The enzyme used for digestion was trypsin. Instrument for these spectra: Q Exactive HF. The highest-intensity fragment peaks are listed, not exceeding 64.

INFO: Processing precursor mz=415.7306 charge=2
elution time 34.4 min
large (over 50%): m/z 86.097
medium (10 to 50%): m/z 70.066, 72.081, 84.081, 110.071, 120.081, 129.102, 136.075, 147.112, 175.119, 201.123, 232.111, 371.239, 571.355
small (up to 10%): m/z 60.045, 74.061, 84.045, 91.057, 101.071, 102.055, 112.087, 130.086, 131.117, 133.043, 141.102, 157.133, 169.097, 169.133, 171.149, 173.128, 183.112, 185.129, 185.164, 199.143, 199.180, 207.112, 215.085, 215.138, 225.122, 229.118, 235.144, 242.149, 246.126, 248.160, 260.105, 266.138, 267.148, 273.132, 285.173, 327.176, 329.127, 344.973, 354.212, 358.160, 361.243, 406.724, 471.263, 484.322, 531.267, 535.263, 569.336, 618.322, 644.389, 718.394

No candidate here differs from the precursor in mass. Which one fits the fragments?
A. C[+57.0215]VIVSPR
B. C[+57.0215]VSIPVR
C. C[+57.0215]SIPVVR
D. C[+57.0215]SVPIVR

Option B, C[+57.0215]VSIPVR.

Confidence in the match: confident, 98%
Annotated peaks: 60.045 immonium S; 70.066 immonium P; 72.081 immonium V; 86.097 immonium L/I; 112.087 immonium R-NH3; 133.043 a1; 173.128 int SI-CO; 175.119 y1; 183.112 int SI-H2O; 201.123 int SI; 232.111 a2; 260.105 b2; 329.127 b3-H2O; 354.212 y3-NH3; 371.239 y3; 406.724 parent-H2O 2+; 484.322 y4; 571.355 y5